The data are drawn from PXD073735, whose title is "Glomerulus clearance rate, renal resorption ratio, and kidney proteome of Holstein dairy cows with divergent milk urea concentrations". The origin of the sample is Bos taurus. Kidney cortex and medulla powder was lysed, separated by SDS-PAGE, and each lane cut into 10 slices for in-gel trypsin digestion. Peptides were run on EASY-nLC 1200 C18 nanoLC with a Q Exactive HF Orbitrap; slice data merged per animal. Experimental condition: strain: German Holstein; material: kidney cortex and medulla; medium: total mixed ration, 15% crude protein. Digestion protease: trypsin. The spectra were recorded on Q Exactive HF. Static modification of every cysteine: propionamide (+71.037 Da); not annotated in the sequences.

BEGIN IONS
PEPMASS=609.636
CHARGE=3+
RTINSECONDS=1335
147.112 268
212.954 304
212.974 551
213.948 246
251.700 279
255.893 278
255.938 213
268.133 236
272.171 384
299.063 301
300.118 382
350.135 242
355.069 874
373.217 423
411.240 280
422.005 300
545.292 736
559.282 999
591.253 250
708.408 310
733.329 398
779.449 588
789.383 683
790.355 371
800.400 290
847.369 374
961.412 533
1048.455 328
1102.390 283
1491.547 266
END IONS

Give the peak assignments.
y5	559.282
b8	779.449
y10	961.412
y3	373.217
y6	733.329
y2	272.171
y8	847.369
y7	790.355
y11	1048.455
b7	708.408

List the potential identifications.
VQRPVGAASGGGGCGETPR (prob. 0.99)